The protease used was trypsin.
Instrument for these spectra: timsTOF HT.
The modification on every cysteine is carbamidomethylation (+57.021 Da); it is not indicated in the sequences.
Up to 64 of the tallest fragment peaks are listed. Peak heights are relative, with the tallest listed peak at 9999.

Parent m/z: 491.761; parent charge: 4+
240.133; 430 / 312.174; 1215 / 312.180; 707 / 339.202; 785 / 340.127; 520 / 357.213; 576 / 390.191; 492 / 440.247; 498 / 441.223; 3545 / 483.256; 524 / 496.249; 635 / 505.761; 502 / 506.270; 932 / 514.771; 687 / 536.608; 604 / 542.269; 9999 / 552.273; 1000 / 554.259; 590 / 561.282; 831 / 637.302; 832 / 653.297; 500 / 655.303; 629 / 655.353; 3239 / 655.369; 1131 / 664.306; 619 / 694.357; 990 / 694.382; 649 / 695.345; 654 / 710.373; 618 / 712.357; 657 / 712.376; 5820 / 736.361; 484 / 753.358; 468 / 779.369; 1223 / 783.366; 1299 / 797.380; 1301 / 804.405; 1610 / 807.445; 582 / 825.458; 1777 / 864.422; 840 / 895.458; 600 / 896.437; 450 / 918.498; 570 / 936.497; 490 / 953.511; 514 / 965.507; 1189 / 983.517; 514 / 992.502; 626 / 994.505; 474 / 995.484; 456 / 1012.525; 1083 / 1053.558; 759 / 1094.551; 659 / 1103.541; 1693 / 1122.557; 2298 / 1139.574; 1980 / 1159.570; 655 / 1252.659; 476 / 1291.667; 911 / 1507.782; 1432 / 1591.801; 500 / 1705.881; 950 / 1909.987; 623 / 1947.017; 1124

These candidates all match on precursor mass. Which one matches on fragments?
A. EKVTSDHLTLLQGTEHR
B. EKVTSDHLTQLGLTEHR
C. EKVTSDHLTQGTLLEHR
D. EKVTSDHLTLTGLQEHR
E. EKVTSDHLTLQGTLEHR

B, which is EKVTSDHLTQLGLTEHR. A count of matched b and y ions gives 10 for A, 15 for B, 11 for C, 9 for D and 12 for E.

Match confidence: almost certain, 99%
Marked peaks: 240.133 -> b2-H2O, 312.180 -> y2, 339.202 -> b3-H2O, 340.127 -> SDH internal, 357.213 -> b3, 390.191 -> b7-H2O^2+, 440.247 -> b4-H2O, 441.223 -> y3, 536.608 -> y14^3+, 542.269 -> y4, 561.282 -> b10-H2O^2+, 655.353 -> y5, 694.357 -> y6-H2O, 695.345 -> y6-NH3, 710.373 -> y12^2+, 712.376 -> y6, 779.369 -> b7-H2O, 797.380 -> b7, 804.405 -> y14^2+, 807.445 -> y7-H2O, 825.458 -> y7, 895.458 -> b16^2+, 936.497 -> y8-NH3, 953.511 -> y8, 1122.557 -> b10-NH3, 1139.574 -> b10, 1252.659 -> b11, 1291.667 -> b12-H2O